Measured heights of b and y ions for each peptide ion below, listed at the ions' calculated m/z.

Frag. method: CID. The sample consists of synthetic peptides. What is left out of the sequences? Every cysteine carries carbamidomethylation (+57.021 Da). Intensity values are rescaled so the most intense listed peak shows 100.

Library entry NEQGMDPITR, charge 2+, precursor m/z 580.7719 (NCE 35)
789.392;100 [y7] 523.750;79 [y9++] 917.451;79 [y8] 601.330;59 [y5] 486.303;52 [y4] 459.229;45 [y8++] 885.377;38 [b8] 372.151;31 [b3] 560.213;31 [b5] 244.093;24 [b2]
675.240;21 [b6] 732.371;21 [y6] 276.167;14 [y2] 429.173;14 [b4] 986.425;10 [b9] 175.119;7 [y1] 389.251;7 [y3] 395.200;7 [y7++] 772.293;7 [b7]

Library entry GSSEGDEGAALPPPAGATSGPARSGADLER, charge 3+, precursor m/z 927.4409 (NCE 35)
960.500;100 [y20++] 996.019;100 [y21++] 974.406;81 [b11] 1060.048;56 [y23++] 1031.537;25 [y22++] 1060.996;25 [b24++] 861.322;19 [b10] 1125.025;19 [b26++] 790.285;12 [b9] 806.906;6 [y17++]
1182.539;6 [b27++] 1210.594;6 [y26++]

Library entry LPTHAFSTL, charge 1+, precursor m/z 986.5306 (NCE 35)
667.356;100 [b6] 855.436;84 [b8] 675.346;76 [y6] 754.388;52 [b7] 520.288;47 [b5] 873.446;38 [y8] 776.394;35 [y7] 449.251;15 [b4] 320.182;6 [y3] 467.250;2 [y4]
538.287;1 [y5]

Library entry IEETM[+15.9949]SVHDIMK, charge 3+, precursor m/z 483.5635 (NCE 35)
603.778;100 [y10++] 668.300;52 [y11++] 243.134;13 [b2] 472.213;12 [b8++] 539.257;10 [y9++] 586.269;4 [b10++] 473.224;3 [b4] 391.237;2 [y3] 643.323;2 [y5] 651.789;2 [b11++]
707.292;2 [b6] 372.177;1 [b3] 415.215;1 [y7++] 529.727;1 [b9++]

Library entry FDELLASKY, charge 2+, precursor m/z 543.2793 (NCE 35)
904.477;100 [b8] 468.245;89 [y4] 581.329;64 [y5] 618.313;56 [b5] 182.081;44 [y1] 689.350;43 [b6] 505.229;39 [b4] 397.208;38 [y3] 823.456;35 [y7] 776.383;33 [b7]
263.103;29 [b2] 694.413;24 [y6] 392.145;23 [b3] 452.742;19 [b8++] 310.176;18 [y2] 234.626;9 [y4++] 938.483;6 [y8] 412.232;2 [y7++]